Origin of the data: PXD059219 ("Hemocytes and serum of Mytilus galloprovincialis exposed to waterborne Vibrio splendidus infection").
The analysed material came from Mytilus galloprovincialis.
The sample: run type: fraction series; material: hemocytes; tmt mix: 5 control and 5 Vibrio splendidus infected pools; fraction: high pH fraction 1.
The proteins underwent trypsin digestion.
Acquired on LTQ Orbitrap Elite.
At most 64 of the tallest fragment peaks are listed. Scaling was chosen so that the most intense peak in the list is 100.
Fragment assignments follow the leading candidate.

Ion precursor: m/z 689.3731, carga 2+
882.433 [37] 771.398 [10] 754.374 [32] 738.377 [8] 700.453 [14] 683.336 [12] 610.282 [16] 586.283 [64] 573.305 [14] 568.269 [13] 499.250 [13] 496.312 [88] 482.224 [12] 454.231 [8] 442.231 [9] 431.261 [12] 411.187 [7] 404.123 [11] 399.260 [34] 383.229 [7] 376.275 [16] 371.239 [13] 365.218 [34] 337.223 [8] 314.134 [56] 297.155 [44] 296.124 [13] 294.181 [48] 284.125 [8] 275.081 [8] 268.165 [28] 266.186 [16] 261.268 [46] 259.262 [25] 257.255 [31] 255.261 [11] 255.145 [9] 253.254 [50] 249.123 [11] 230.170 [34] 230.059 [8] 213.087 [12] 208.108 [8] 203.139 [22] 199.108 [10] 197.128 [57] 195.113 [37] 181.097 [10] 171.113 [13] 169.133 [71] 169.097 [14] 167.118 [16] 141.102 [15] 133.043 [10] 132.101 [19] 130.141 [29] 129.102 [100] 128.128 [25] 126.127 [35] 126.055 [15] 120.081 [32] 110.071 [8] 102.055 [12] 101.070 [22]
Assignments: imm. Q 101.070, y(1) 132.101, y(2) 203.139, b(3)-H2O 255.145, int(PVA) 268.165, int(DPA) 284.125, int(PPV) 294.181, int(PTD-H2O) 296.124, int(PAQ) 297.155, int(PTD) 314.134, int(PPVA) 365.218, y(4) 399.260, int(PTDP) 411.187, int(KPTD) 442.231, b(5)-NH3 454.231, int(PTDPA) 482.224, y(5) 496.312, b(6)-H2O 568.269, b(6) 586.283, int(PTDPAQ) 610.282, b(7) 683.336, b(8) 754.374, b(9) 882.433
Sequences that fit:
- GSKPTDPAQPPVAL	firm, 99%
Modifications: none
Molecular formula: C61H100N16O20
Monoisotopic mass: 1376.7300 Da
Explained intensity: 42%
Bond coverage: 7 of 13
Source protein: 40S ribosomal protein S3 (MGAL_10B073729, A0A8B6DCE2)
Protein positions: 230-243
Neutral mass: 1376.732 Da
Residues whose order the peaks leave open: G1-D6, P11-V12